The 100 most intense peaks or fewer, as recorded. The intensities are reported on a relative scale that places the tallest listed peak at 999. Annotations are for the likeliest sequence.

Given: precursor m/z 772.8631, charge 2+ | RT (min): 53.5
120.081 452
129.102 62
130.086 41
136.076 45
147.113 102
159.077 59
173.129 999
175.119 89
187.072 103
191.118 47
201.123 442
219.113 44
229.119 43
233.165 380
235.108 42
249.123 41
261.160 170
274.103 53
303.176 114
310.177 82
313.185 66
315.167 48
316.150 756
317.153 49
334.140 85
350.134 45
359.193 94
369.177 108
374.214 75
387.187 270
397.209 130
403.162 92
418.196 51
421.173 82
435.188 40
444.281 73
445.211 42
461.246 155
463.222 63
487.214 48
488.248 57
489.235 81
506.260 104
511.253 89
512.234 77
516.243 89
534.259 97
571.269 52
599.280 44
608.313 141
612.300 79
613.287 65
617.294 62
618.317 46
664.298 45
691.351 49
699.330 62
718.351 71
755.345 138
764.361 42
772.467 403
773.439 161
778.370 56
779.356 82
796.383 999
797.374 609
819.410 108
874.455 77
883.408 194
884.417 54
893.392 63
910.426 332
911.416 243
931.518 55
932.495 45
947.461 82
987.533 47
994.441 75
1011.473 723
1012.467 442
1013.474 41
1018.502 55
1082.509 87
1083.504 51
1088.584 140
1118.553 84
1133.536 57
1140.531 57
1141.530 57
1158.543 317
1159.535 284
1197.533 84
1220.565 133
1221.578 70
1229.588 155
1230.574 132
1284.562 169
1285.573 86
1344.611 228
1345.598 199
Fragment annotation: 147.113: y1 | 310.177: y2 | 397.209: y3 | 511.253: y4 | 612.300: y5 | 699.330: y6 | 796.383: y7 | 910.426: y8 | 1011.473: y9 | 1158.543: y10 | 1229.588: y11 | 1344.611: y12 | 201.123: b2 | 316.150: b3 | 387.187: b4 | 534.259: b5 | 129.102: y1-H2O | 130.086: y1-NH3 | 778.370: y7-H2O | 779.356: y7-NH3 | 893.392: y8-NH3 | 994.441: y9-NH3 | 1140.531: y10-H2O | 571.269: y10-NH3²⁺ | 664.298: y12-NH3²⁺ | 369.177: b4-H2O | 516.243: b5-H2O | 617.294: b6-H2O | 173.129: a2 | 359.193: a4 | 506.260: a5 | 159.077: internal-N[Deamidated]A-CO | 187.072: internal-N[Deamidated]A | 191.118: internal-AF-CO | 219.113: internal-AF | 229.119: internal-LN[Deamidated] | 249.123: internal-FT | 334.140: internal-N[Deamidated]AF | 435.188: internal-N[Deamidated]AFT | 487.214: internal-PSTNS | 120.081: immonium F | 136.076: immonium Y | 317.153: b3 iso1 | 1012.467: y9 iso1 | 1013.474: y9 iso2 | 1141.530: y10-H2O iso1
Putative peptide: SLN[Deamidated]AFTNPSTNSYK, 99%
Mods: deamidation on N3
Monoisotopic mass: 1543.7155 Da
Precursor error: -2.5 ppm
Explained intensity: 58%
Residues the ladder does not order: S1-L2

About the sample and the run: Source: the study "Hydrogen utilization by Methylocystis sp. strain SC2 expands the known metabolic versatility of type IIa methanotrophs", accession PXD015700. The biological source of the sample is Methylocystis hydrogenophila. Sample conditions: strain: SC2; material: cells. Proteins were subjected to digestion with trypsin. The mass spectrometer used for acquisition was Q Exactive.